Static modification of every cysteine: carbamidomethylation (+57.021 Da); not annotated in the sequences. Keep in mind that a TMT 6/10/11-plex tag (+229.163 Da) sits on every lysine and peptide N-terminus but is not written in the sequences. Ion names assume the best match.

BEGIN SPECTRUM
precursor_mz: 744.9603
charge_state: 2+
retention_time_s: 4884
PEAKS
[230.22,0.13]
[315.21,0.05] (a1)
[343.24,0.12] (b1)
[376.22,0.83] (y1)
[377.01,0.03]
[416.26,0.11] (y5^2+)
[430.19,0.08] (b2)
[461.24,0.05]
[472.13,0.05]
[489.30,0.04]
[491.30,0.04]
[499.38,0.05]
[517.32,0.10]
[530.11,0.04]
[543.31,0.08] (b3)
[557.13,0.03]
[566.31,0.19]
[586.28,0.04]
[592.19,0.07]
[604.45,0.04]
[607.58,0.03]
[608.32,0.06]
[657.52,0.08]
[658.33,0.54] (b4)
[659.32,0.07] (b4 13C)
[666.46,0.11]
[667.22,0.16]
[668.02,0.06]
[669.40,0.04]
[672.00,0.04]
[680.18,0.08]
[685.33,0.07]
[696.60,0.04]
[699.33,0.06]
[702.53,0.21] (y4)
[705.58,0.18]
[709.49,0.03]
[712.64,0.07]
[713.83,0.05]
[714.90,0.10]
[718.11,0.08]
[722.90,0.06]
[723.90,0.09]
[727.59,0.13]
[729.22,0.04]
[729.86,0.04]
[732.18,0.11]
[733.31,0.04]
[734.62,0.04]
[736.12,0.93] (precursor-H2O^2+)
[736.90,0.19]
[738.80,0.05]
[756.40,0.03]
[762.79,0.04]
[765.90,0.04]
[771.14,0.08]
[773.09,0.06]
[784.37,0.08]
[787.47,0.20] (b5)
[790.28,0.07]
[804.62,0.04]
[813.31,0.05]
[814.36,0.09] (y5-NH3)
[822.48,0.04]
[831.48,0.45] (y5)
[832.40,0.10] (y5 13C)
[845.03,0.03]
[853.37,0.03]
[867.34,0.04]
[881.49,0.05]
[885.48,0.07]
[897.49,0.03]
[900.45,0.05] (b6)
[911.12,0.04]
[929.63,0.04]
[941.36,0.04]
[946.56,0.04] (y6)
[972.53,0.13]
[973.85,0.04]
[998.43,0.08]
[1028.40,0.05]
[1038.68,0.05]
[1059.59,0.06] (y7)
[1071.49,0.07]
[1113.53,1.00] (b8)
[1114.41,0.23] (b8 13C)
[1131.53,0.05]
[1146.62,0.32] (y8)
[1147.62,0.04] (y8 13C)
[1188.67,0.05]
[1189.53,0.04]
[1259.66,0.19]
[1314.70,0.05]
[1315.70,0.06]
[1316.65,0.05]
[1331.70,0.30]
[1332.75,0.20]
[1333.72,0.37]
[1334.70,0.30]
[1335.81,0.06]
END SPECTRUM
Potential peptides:
#1 LSLDELGRK	99%
Modifications: only the fixed ones
Molecular formula: C60[13C]8H119N15[15N]2O19
Share of listed intensity explained: 48%
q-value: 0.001
Protein: Sodium/potassium-transporting ATPase subunit alpha-2 (ATP1A2, P50993)
Location: 44-52
Organism: Homo sapiens
Order taken from the database: G7-R8

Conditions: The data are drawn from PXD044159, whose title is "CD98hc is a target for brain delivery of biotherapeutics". The analysed material came from Homo sapiens. Protease for the digest: trypsin. These are CID spectra acquired on Orbitrap Fusion. Low-resolution MS/MS; allow 0.5 m/z on fragment masses.